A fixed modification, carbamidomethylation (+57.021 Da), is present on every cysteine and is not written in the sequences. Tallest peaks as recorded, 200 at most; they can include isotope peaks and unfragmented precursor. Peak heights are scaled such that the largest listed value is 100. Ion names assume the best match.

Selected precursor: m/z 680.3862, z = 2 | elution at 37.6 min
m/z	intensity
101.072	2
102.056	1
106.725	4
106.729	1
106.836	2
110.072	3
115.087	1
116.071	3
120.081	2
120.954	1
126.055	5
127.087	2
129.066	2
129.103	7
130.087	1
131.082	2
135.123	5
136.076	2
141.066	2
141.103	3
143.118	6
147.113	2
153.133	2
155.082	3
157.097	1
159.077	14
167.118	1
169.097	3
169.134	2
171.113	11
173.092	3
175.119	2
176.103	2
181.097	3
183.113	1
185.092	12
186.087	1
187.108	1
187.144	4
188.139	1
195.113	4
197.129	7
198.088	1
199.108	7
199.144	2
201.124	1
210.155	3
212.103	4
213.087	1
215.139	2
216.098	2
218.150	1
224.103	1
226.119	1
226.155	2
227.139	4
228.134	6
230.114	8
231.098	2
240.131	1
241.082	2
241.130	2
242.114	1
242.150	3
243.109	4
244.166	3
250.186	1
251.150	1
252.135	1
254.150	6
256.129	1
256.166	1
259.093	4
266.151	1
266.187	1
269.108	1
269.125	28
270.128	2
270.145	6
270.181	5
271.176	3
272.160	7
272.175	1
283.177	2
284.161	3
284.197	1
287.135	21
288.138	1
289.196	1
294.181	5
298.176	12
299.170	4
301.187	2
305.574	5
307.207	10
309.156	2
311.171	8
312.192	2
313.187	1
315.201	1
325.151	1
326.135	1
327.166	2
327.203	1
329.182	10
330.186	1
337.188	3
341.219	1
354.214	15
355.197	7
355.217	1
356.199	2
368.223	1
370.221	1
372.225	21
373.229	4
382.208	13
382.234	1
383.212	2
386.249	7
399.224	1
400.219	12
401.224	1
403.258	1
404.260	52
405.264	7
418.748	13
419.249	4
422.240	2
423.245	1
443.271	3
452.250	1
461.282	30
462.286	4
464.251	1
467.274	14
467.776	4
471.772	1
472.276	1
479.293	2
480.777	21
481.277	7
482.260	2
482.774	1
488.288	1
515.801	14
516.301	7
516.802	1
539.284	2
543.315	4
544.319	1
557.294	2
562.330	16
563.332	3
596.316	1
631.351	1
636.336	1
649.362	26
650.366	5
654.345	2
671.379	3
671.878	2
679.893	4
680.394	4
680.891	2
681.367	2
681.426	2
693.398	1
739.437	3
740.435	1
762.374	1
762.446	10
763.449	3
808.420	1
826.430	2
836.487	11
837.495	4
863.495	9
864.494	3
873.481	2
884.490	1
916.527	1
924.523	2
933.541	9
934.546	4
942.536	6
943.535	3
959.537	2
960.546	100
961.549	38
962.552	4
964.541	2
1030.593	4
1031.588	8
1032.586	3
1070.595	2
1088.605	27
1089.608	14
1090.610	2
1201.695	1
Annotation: 153.13 y1 +K[+6.0201]; 210.16 y2 +G; 307.21 y3 +P; 404.26 y4 +P; 461.28 y5 +G; 562.33 y6 +T; 649.36 y7 +S; 762.45 y8 +I; 863.50 y9 +T; 960.55 y10 +P; 480.78 y10++; 1031.59 y11 +A; 1088.61 y12 +G; 1201.70 y13 +I; 159.08 b2 +TG; 272.16 b3 +I; 329.18 b4 +G; 400.22 b5 +A; 135.12 y1-H2O; 289.20 y3-H2O; 386.25 y4-H2O; 631.35 y7-H2O; 942.54 y10-H2O; 471.77 y10-H2O++; 1070.60 y12-H2O; 141.07 b2-H2O; 254.15 b3-H2O; 311.17 b4-H2O; 382.21 b5-H2O; 693.40 b8-H2O; 131.08 a2; 244.17 a3; 301.19 a4; 372.23 a5; 671.38 parent-H2O++; 101.07 internal GA-CO; 127.09 internal GP-CO; 129.07 internal GA; 141.10 internal AP-CO; 143.12 internal GI-CO; 155.08 internal GP; 167.12 internal PP-CO; 169.10 internal AP; 171.11 internal GI; 181.10 internal PT-H2O; 183.11 internal IS-H2O; 187.14 internal TI-CO; 195.11 internal PP; 197.13 internal TI-H2O; 199.11 internal PT; 201.12 internal IS; 215.14 internal TI; 226.12 internal GAP; 228.13 internal GIG; 242.15 internal IGA; 252.14 internal GPP; 256.13 internal TGP; 270.15 internal APT; 294.18 internal PTI-H2O; 299.17 internal GIGA; 309.16 internal GPPG; 312.19 internal PTI; 327.17 internal GAPT; 399.22 internal PTIS; 557.29 internal PTISTG; 330.19 b4 isotope; 373.23 a5 isotope; 383.21 b5-H2O isotope; 401.22 b5 isotope; 405.26 y4 isotope; 462.29 y5 isotope; 472.28 y10-H2O++ isotope; 481.28 y10++ isotope; 563.33 y6 isotope; 650.37 y7 isotope; 671.88 parent-H2O++ isotope; 763.45 y8 isotope; 864.49 y9 isotope; 943.54 y10-H2O isotope; 961.55 y10 isotope; 962.55 y10 2nd isotope; 1032.59 y11 isotope; 1089.61 y12 isotope; 1090.61 y12 2nd isotope
Possible identities: {"TGIGAPTISTGPPGK[+6.0201]": "firm, 99%"}
Mods: a heavy SILAC label on K15
Formula: C53[13C]6H100N16O20
Calculated mass: 1358.7501 Da
Explained intensity: 64%
Cleavages seen: 13 of 14
Protein match: Chitinase-like protein 3 (Chil3, O35744)
Location: 279-293

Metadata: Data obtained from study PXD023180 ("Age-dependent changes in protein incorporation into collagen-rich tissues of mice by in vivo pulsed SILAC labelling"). Species sampled: Mus musculus. Recorded for this sample: treatment: pulsed SILAC heavy lysine diet. Digestion protease: trypsin. Fragmentation by HCD.